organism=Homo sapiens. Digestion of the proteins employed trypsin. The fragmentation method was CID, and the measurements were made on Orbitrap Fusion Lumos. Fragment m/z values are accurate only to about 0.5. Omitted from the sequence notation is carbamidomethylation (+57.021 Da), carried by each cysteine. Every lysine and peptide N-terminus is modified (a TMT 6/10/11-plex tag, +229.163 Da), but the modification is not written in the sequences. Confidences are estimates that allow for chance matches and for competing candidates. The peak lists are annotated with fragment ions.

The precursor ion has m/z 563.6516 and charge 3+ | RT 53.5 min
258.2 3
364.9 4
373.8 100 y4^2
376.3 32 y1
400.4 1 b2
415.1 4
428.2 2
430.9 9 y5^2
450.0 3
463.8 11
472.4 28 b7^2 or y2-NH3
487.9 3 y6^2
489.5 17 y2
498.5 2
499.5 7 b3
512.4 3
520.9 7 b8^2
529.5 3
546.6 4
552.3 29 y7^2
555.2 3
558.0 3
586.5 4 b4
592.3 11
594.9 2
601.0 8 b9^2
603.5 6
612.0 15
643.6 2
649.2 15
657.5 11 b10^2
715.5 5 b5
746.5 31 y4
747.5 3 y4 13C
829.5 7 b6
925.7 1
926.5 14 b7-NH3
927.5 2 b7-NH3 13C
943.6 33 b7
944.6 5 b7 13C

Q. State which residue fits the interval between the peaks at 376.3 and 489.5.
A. Observed difference: 113.2. Matching residue: leucine or isoleucine (L/I). Residue mass: 113.1.

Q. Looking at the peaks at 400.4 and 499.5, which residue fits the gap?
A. Gap 99.1: valine (V), residue mass 99.1.

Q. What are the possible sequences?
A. AVVSENNPCIK (confidence 99%)